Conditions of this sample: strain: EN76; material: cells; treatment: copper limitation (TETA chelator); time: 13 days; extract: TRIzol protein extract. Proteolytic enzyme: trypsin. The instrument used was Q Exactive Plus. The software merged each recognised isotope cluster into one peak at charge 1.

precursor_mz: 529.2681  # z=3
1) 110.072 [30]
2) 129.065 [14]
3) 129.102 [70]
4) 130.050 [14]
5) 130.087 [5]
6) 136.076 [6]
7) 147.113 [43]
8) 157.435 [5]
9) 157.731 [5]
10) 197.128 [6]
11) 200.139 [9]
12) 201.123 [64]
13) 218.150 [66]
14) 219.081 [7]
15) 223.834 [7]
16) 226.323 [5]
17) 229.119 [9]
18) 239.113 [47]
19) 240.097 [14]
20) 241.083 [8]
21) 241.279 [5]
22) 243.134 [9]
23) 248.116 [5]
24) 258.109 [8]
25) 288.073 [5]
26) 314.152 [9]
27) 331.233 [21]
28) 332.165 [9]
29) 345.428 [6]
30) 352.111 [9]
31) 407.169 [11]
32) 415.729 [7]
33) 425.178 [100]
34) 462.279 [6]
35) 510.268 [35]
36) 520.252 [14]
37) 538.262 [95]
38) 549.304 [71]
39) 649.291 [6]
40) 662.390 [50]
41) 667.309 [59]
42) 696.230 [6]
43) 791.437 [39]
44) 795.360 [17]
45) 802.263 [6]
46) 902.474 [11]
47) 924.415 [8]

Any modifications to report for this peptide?
No modifications to list.

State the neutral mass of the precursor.
1584.782 Da. Working: subtract the proton mass 1.00728 from the m/z, then multiply by 3.

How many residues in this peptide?
It contains 14 residues.

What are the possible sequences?
HTGEIEQELSMIAK (confidence 99%)

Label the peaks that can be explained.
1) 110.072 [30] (imm H)
2) 129.065 [14] (unassigned)
3) 129.102 [70] (y1-H2O+)
4) 130.050 [14] (unassigned)
5) 130.087 [5] (y1-NH3+)
6) 136.076 [6] (unassigned)
7) 147.113 [43] (y1+)
8) 157.435 [5] (unassigned)
9) 157.731 [5] (unassigned)
10) 197.128 [6] (unassigned)
11) 200.139 [9] (y2-H2O+)
12) 201.123 [64] (y2-NH3+)
13) 218.150 [66] (y2+)
14) 219.081 [7] (int. SM)
15) 223.834 [7] (unassigned)
16) 226.323 [5] (unassigned)
17) 229.119 [9] (unassigned)
18) 239.113 [47] (b2+)
19) 240.097 [14] (int. EQ-H2O)
20) 241.083 [8] (unassigned)
21) 241.279 [5] (unassigned)
22) 243.134 [9] (int. EI)
23) 248.116 [5] (unassigned)
24) 258.109 [8] (int. EQ)
25) 288.073 [5] (unassigned)
26) 314.152 [9] (int. LSM-H2O)
27) 331.233 [21] (y3+)
28) 332.165 [9] (int. LSM)
29) 345.428 [6] (unassigned)
30) 352.111 [9] (unassigned)
31) 407.169 [11] (b4-H2O+)
32) 415.729 [7] (unassigned)
33) 425.178 [100] (b4+)
34) 462.279 [6] (y4+)
35) 510.268 [35] (a5+)
36) 520.252 [14] (b5-H2O+)
37) 538.262 [95] (b5+)
38) 549.304 [71] (y5+)
39) 649.291 [6] (b6-H2O+)
40) 662.390 [50] (y6+)
41) 667.309 [59] (b6+)
42) 696.230 [6] (unassigned)
43) 791.437 [39] (y7+)
44) 795.360 [17] (b7+)
45) 802.263 [6] (unassigned)
46) 902.474 [11] (y8-NH3+)
47) 924.415 [8] (b8+)

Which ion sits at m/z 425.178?
The peak at m/z 425.178 belongs to b4+, i.e. the first 4 residues (HTGE), charge 1+.